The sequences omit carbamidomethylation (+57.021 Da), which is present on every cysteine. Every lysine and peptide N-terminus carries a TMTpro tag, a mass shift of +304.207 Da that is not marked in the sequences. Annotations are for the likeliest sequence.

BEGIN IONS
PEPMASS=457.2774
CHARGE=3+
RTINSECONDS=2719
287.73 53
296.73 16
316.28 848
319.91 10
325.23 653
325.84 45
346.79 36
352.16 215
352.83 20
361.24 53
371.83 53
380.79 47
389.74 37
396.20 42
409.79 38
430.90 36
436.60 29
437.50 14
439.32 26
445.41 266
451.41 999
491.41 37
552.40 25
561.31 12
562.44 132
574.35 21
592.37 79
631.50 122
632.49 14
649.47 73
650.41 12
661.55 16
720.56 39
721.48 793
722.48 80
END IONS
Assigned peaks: 451.41 = y1 +K, 552.40 = y2 +T, 649.47 = y3 +P, 325.23 = y3(2+), 389.74 = y4(2+) +E, 491.41 = b2 +SV, 592.37 = b3 +T, 721.48 = b4 +E, 361.24 = b4(2+), 409.79 = b5(2+) +P, 631.50 = y3-18, 380.79 = y4-18(2+), 574.35 = b3-18, 352.16 = b4-18(2+), 632.49 = y3-18 13C, 650.41 = y3 13C, 722.48 = b4 13C
Assignment: SVTEPTK
Estimated probability: 99%
Mods: only the fixed ones; Theoretical neutral mass: 1368.8110 Da; Error: -0.4 ppm; Matched intensity: 66%; Cleavages seen: 5 of 6; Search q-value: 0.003; Species: Streptomyces venezuelae; Precursor neutral mass: 1368.810 Da; Specificity: one end was not made by the enzyme

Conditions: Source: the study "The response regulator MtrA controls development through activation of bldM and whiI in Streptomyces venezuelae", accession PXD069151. The sample originates from Streptomyces venezuelae. Protein digestion was performed with trypsin. Data were collected with CID fragmentation on Orbitrap Eclipse. Fragment tolerance: 0.5 m/z.